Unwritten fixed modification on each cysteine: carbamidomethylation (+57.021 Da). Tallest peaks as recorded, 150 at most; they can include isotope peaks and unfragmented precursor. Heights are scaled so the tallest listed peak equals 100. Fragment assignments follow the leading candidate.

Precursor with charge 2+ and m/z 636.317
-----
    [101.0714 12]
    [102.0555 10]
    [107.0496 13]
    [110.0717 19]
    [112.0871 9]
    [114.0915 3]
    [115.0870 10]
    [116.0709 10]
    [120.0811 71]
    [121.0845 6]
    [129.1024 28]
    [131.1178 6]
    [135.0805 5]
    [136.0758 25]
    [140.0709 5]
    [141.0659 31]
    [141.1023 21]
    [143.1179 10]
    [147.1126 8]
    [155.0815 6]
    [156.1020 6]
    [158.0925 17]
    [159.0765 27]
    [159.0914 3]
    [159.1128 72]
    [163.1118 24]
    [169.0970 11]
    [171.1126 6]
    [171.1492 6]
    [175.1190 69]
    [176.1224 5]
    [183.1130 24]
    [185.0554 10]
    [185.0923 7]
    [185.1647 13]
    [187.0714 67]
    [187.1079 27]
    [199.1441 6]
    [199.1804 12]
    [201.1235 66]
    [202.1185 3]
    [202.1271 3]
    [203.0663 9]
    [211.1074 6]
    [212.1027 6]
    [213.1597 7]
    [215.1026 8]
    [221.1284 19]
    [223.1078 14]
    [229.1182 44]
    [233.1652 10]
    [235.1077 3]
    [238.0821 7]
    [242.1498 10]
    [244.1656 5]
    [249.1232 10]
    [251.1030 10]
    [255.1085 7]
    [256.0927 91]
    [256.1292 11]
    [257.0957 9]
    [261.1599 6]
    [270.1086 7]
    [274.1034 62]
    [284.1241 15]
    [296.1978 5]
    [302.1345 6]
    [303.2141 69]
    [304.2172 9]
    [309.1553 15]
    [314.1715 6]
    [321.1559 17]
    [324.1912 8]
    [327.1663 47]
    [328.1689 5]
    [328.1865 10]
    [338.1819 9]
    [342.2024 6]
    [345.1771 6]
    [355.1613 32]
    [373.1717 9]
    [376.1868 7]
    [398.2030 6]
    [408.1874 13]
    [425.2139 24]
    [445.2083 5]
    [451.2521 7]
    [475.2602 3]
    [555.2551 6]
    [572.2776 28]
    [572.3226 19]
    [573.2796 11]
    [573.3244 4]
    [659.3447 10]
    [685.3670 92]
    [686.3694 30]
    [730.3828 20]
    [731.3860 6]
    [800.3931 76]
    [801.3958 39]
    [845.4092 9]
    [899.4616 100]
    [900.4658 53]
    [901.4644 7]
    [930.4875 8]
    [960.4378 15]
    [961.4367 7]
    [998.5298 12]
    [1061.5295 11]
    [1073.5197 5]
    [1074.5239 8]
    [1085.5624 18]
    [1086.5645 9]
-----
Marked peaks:
mz,ion
175.1190,y_1 +R
338.1819,y_2 +Y
425.2139,y_3 +S
572.2776,y_4 +F
685.3670,y_5 +L
800.3931,y_6 +D
899.4616,y_7 +V
998.5298,y_8 +V
1085.5624,y_9 +S
187.0714,b_2 +AD
274.1034,b_3 +S
373.1717,b_4 +V
158.0925,y_1-17
321.1559,y_2-17
408.1874,y_3-17
555.2551,y_4-17
256.0927,b_3-18
355.1613,b_4-18
159.0765,a_2
345.1771,a_4
159.1128,int. SV-28
169.0970,int. SV-18
171.1492,int. VV-28
185.0554,int. DS-18
187.1079,int. SV
199.1441,int. VV
203.0663,int. DS
215.1026,int. VD
223.1078,int. SY-28
233.1652,int. LF-28
235.1077,int. FS
251.1030,int. SY
261.1599,int. LF
284.1241,int. DSV-18
302.1345,int. DSV
314.1715,int. VVD
328.1865,int. VDL
376.1868,int. DLF
112.0871,imm R-17
120.0811,imm F
136.0758,imm Y
121.0845,imm F 13C
176.1224,y_1 13C
257.0957,b_3-18 13C
573.2796,y_4 13C
686.3694,y_5 13C
801.3958,y_6 13C
900.4658,y_7 13C
901.4644,y_7 13C2
1086.5645,y_9 13C
Interpretation: ADSVVDLFSYR - 99%
Bond coverage: 9 of 10 | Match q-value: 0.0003 | Organism: Equus caballus
Looks chimeric with: EVLLQTFLDDASPGDKR/3 at m/z 635.33, with b_2 229.1182, y_2 303.2141, b_3 342.2024, y_4 475.2602, y_6 659.3447, y_7 730.3828, y_8 845.4092, y_9 960.4378, y_10 1073.5197

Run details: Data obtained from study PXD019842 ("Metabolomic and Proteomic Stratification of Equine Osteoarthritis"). Species: Equus caballus. Experimental condition: material: synovial fluid; extract: native (no depletion). Protein digestion was performed with trypsin. The peptides were measured on Q Exactive.